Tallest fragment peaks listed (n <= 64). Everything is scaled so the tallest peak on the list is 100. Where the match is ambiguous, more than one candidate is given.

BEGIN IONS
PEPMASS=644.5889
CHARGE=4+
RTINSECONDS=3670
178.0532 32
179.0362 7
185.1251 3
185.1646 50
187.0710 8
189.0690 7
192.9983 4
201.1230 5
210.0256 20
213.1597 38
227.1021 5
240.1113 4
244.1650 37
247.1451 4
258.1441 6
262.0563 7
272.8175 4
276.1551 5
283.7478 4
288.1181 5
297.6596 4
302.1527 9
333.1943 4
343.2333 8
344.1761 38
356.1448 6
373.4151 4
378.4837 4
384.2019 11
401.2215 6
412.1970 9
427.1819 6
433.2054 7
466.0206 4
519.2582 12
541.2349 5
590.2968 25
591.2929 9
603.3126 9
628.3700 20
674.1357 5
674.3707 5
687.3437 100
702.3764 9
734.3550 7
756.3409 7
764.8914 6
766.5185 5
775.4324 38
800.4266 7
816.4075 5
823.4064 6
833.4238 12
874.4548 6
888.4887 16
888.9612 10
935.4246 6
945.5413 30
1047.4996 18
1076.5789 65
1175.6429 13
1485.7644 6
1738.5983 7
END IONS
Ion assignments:
- y2, 276.1551
- y4, 519.2582
- y5, 590.2968
- y6, 687.3437
- y6(2+), 344.1761
- y7, 800.4266
- y22(3+), 816.4075
- b9, 1047.4996
- y2-H2O, 258.1441
- internal EAS, 288.1181
- internal PEE, 356.1448
- internal PAGW, 412.1970
- internal PEEA, 427.1819
Top candidate: KYPEEASELKSIITGELPAGWEK
Conf.: 0.90
Could also be: none
Modifications: none
Theoretical neutral mass: 2574.3217 Da
Share of listed intensity explained: 29%
Bond coverage: 7 of 22
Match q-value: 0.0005
Observed mass: 2574.326 Da
Order taken from the database: Y2-L9, K10-E16, G20-W21, E22-K23

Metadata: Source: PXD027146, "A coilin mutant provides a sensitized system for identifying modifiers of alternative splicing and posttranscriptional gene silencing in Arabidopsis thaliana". Sample from Arabidopsis thaliana. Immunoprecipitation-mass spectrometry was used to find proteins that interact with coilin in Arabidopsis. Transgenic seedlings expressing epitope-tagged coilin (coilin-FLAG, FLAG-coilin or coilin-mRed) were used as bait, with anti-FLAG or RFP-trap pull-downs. Protein cleavage by trypsin. Instrument: Q Exactive, HCD.